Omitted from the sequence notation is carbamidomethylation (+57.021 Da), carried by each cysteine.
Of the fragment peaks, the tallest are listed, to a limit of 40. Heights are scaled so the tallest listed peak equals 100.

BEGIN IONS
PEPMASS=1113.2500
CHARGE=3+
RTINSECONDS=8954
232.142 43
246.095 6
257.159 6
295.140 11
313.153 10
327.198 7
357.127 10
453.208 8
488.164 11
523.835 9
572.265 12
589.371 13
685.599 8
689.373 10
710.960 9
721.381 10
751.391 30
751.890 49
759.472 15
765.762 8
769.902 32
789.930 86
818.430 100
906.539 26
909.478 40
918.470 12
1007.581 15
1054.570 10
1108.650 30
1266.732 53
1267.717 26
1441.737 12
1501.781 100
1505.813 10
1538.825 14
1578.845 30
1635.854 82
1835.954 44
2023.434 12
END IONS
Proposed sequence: LPREKYLTWASRQEPSQGTTTFAVTSILR isolated at M+1
Posterior probability: 65%
Not ruled out: LPREKYLTWASRQ(deam)EPSQGTTTFAVTSILR 25%
Protein: Immunoglobulin heavy constant alpha 1 (IGHA1, P01876)
Species: Homo sapiens
Observed mass: 3336.728 Da (M+1 peak)
Annotated peaks (best match):
y15(2+): 789.930
y17: 1835.954
y17-H2O(2+): 909.478
y10: 1108.650
y15: 1578.845
y8: 906.539
y7: 759.472
y9: 1007.581
y5: 589.371
y17(2+): 918.470
PSQGTT internal: 572.265
PSQ-H2O internal: 295.140
PSQ internal: 313.153
y13-NH3(2+): 689.373

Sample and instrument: Taxon: Homo sapiens. Experimental condition: material: colon mucosa biopsy (sigmoid); clinical group: ulcerative colitis (non-inflamed tissue); method: nanoLC C18, Q Exactive Plus, positive DDA, label-free. Fragmented by HCD.